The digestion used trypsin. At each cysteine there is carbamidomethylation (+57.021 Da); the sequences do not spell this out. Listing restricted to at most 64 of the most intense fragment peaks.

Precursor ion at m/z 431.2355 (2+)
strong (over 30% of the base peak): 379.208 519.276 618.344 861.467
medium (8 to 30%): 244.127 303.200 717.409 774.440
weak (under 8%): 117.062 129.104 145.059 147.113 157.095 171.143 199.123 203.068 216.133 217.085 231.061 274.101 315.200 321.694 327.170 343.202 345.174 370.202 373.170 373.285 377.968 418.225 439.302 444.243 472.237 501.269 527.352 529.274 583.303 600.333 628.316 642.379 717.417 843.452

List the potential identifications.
{"SGVVTDGVK": "99%"}

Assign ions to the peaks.
a2 at 117.062, y1-H2O at 129.104, b2 at 145.059, y1 at 147.113, int GV at 157.095, a3 at 216.133, int TD at 217.085, b3 at 244.127, int TDG at 274.101, y3 at 303.200, a4 at 315.200, b4 at 343.202, int VTDG at 373.170, y8-NH3++ at 379.208, y4 at 418.225, b5 at 444.243, y5-H2O at 501.269, y5 at 519.276, y6-H2O at 600.333, y6 at 618.344, y7 at 717.417, y8 at 774.440, precursor at 861.467

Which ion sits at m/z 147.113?
The peak at m/z 147.113 comes from y1, that is, the last residue (K), charge 1+.

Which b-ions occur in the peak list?
b2, b3, b4 and b5.